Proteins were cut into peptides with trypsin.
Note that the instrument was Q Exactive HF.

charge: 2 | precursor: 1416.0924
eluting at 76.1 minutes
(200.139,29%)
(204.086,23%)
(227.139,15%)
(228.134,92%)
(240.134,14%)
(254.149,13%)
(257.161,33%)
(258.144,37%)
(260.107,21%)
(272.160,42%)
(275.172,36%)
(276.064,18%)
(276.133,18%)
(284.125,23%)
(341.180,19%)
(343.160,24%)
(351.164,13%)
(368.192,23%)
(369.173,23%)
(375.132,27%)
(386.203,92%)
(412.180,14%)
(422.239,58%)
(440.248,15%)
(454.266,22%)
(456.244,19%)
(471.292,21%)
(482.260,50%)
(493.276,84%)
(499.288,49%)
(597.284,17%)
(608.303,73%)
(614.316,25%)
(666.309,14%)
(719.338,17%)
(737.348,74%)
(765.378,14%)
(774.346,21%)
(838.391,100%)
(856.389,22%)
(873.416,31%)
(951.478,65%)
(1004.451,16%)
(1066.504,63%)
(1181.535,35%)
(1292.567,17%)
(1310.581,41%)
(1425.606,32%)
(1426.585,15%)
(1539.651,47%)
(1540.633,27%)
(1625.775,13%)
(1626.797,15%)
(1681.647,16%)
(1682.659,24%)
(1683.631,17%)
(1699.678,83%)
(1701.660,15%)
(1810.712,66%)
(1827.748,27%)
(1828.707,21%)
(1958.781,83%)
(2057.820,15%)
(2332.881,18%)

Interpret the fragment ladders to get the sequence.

A precursor at m/z 1416.0924 with charge 2+ means a neutral mass of 2830.170 Da.

y-ion ladder, read starting at the C-terminus, from H2O plus a proton (19.018):
y2 275.172: +256.154 = a gap (could be K + Q, in either order)
y3 422.239: +147.067 = F
y4 493.276: +71.037 = A
y5 608.303: +115.027 = D
y6 737.348: +129.045 = E
y7 838.391: +101.043 = T
y8 951.478: +113.087 = L/I
y9 1066.504: +115.026 = D
y10 1181.535: +115.031 = D
y11 1310.581: +129.046 = E
y12 1425.606: +115.025 = D
y13 1539.651: +114.045 = N
y14 1699.678: +160.027 = C(+57.02)
y15 1827.748: +128.070 = Q
y16 1958.781: +131.033 = M
Last y -> MH+ (whole peptide): 872.40 = a stretch of undetermined residues

b ladder, read from the N-terminal end, beginning with a proton (1.007):
b ion 272.160: +271.153 = a stretch of undetermined residues
b ion 386.203: +114.043 = N
b ion 499.288: +113.085 = L/I
b ion 614.316: +115.028 = D
b ion 774.346: +160.030 = C(+57.02)
b ion 873.416: +99.070 = V
b ion 1004.451: +131.035 = M

These steps get as far as [gap 271.153]NLDC(cam)VMQC(cam)NDEDDLTEDAF[gap 256.154], leaving the gaps open. Leu and Ile weigh the same, so both are written L.

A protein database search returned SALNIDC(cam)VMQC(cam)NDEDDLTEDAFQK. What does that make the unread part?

The gap of 271.153 is SAL, calculated 271.153.
The gap of 256.154 is QK, calculated 256.154.
Whole peptide: calculated 2830.173 Da, measured 2830.170.

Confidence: 0.99
Assignments: internal-LN-CO (200.139), internal-LN (228.134), b3-H2O (254.149), y2-H2O (257.161), y2-NH3 (258.144), internal-C(cam)V (260.107), b3 (272.160), y2 (275.172), internal-DC(cam) (276.064), internal-FQ (276.133), internal-NID (343.160), b4-H2O (368.192), b4-NH3 (369.173), internal-DC(cam)V (375.132), b4 (386.203), y3 (422.239), internal-LNID (456.244), a5 (471.292), b5-NH3 (482.260), y4 (493.276), b5 (499.288), b6-NH3 (597.284), y5 (608.303), b6 (614.316), y6-H2O (719.338), y6 (737.348), b7 (774.346), y7 (838.391), b8-NH3 (856.389), b8 (873.416), y8 (951.478), b9 (1004.451), y9 (1066.504), y10 (1181.535), y11 (1310.581), y12 (1425.606), y13 (1539.651), y14-H2O (1681.647), y14-NH3 (1682.659), y14 (1699.678), y15-NH3 (1810.712), y15 (1827.748), y16 (1958.781), y17 (2057.820), y19 (2332.881)